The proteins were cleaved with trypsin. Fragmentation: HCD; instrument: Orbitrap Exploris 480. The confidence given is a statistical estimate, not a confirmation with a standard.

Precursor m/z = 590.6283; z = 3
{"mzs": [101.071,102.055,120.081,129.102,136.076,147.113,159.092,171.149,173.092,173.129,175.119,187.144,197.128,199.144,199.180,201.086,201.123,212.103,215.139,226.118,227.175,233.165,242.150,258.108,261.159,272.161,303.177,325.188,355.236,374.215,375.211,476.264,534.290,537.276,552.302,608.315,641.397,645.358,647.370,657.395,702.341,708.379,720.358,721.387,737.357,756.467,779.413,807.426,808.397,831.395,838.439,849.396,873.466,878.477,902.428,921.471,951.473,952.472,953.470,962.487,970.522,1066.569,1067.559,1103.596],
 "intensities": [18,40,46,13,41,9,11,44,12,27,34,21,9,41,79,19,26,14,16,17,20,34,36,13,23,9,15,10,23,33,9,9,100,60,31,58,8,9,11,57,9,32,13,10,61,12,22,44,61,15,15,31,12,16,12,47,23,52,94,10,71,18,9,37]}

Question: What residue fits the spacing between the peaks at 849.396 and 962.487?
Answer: For a gap of 113.091, the match is leucine or isoleucine (L/I), with residue mass 113.084.

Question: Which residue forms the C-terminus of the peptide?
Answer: Arginine, symbol R.

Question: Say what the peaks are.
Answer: y(1) at 175.119 | y(2) at 303.177 | y(3) at 374.215 | y(4) at 537.276 | y(5) at 608.315 | y(6) at 737.357 | y(7) at 808.397 | y(8) at 921.471 | b(2) at 215.139 | b(6) at 720.358 | b(7) at 849.396 | b(8) at 962.487 | b(2)-H2O at 197.128 | b(6)-H2O at 702.341 | b(7)-H2O at 831.395 | a(2) at 187.144 | immonium Q at 101.071 | immonium E at 102.055 | immonium F at 120.081 | immonium Y at 136.076

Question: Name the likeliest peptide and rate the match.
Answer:
  LTFETQELAEAYAQR	99%
Apparently also in the isolation window: GGPPDLEDIIR (2+), giving b(3) at 212.103 | y(5) at 645.358 | y(7) at 873.466 | y(8) at 970.522